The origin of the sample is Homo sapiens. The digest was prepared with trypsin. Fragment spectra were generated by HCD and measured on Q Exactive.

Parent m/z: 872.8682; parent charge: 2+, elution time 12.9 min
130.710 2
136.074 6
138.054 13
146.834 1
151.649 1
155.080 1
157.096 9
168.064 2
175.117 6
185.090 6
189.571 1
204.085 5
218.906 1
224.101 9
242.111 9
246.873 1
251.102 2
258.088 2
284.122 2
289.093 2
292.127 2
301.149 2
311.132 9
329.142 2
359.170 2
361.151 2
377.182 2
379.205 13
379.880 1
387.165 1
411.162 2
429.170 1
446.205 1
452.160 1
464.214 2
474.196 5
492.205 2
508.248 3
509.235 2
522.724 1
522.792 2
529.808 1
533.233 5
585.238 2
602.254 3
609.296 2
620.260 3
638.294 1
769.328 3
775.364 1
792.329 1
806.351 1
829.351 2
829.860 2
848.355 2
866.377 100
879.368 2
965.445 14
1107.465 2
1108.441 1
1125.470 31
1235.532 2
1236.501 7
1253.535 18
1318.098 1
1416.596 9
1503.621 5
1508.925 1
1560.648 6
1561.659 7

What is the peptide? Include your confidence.
SPGSYQC(+57.02)VPC(+57.02)TEGFR
Probability: 0.99

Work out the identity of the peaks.
* 175.117 = y1
* 379.205 = y3
* 508.248 = y4
* 609.296 = y5
* 769.328 = y6
* 866.377 = y7
* 965.445 = y8
* 1125.470 = y9
* 1253.535 = y10
* 1416.596 = y11
* 1503.621 = y12
* 1560.648 = y13
* 829.351 = y14^2+
* 185.090 = b2
* 242.111 = b3
* 329.142 = b4
* 492.205 = b5
* 620.260 = b6
* 879.368 = b8
* 848.355 = y7-18
* 1107.465 = y9-18
* 1108.441 = y9-17
* 1235.532 = y10-18
* 1236.501 = y10-17
* 224.101 = b3-18
* 311.132 = b4-18
* 474.196 = b5-18
* 602.254 = b6-18
* 157.096 = a2
* 301.149 = a4
* 155.080 = int(PG)
* 251.102 = int(SY)
* 258.088 = int(PC(+57.02))
* 289.093 = int(QC(+57.02))
* 292.127 = int(YQ)
* 533.233 = int(PGSYQ)
* 136.074 = imm. Y
* 829.860 = y14^2+ iso1
* 1561.659 = y13 iso1

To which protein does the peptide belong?
Latent-transforming growth factor beta-binding protein 1 (LTBP1, Q14766), residues 1016 to 1030.